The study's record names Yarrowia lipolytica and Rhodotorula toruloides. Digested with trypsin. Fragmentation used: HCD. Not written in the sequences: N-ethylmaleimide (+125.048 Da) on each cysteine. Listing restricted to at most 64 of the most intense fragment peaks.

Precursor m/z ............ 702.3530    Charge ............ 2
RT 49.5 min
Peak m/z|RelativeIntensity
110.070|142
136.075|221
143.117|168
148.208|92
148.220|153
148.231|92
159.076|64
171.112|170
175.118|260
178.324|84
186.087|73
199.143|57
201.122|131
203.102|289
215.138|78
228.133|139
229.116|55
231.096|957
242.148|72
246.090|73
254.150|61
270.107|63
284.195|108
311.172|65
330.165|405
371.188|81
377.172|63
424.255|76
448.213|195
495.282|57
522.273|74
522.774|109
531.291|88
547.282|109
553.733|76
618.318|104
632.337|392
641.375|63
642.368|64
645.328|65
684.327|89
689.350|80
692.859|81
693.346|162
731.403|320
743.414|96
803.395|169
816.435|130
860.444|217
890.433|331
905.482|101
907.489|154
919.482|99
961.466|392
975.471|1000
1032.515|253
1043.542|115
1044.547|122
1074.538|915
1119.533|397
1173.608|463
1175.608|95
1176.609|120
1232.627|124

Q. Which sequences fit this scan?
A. TEVVDEVTEQVR (0.99)

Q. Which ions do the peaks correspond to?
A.
m/z 175.118: y1
m/z 199.143: VV internal
m/z 201.122: VT internal
m/z 203.102: a2
m/z 228.133: QV internal
m/z 229.116: EV internal
m/z 231.096: b2
m/z 330.165: b3
m/z 531.291: y4
m/z 632.337: y5
m/z 693.346: precursor-H2O^2
m/z 731.403: y6
m/z 860.444: y7
m/z 975.471: y8
m/z 1074.538: y9
m/z 1173.608: y10

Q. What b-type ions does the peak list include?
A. b2 and b3.

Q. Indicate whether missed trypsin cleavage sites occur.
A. The peptide contains none.

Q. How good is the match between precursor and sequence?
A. The mass error is -1.8 ppm, as the calculated m/z is 702.3543.

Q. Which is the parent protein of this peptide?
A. RHTO0S02e12838g1_1 (RHTO0S_02e12838g, A0A061AI81, Rhodotorula toruloides), residues 433 to 444; number of other genes with the same peptide: 1.